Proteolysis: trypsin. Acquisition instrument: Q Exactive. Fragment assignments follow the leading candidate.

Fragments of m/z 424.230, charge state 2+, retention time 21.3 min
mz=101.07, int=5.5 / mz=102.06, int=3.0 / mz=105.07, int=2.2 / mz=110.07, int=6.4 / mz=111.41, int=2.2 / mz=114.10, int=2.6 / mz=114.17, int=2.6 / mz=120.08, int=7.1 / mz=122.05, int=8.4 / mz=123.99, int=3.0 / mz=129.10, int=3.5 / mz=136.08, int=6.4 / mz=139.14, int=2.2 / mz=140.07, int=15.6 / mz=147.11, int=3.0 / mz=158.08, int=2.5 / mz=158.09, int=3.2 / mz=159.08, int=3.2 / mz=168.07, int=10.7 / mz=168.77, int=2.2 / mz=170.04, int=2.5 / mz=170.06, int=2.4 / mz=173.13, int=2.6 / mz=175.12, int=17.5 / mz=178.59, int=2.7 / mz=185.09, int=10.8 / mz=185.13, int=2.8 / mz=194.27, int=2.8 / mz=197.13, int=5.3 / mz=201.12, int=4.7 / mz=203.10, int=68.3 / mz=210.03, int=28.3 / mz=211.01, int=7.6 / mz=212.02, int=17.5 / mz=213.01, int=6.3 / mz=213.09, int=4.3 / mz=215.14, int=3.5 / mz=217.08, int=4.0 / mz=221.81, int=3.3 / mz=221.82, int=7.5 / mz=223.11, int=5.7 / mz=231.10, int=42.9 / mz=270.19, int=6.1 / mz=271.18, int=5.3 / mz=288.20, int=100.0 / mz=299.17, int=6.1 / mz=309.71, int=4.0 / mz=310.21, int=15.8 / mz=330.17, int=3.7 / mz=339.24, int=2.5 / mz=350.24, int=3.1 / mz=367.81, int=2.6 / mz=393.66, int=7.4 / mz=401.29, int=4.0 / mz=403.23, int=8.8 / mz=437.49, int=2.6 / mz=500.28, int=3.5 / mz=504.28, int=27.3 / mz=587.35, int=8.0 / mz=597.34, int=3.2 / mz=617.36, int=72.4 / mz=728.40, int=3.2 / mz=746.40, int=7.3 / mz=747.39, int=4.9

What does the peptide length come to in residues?
Residue count: 7.

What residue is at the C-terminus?
Arginine, symbol R.

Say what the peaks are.
| m/z | ion |
|---|---|
| 175.12 | y1 |
| 288.20 | y2 |
| 403.23 | y3 |
| 504.28 | y4 |
| 617.36 | y5 |
| 746.40 | y6 |
| 231.10 | b2 |
| 158.09 | y1-NH3 |
| 270.19 | y2-H2O |
| 271.18 | y2-NH3 |
| 728.40 | y6-H2O |
| 213.09 | b2-H2O |
| 203.10 | a2 |
| 197.13 | int(IT-H2O) |
| 215.14 | int(IT) |
| 217.08 | int(TD) |
| 330.17 | int(ITD) |
| 102.06 | imm E |

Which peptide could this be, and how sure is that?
{"TEITDLR": "secure"}

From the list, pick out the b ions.
b2.

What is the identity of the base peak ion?
m/z 288.20: y2, the last 2 residues (LR), charge 1+.

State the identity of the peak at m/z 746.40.
The ion y6 accounts for m/z 746.40: the last 6 residues (EITDLR), charge 1+.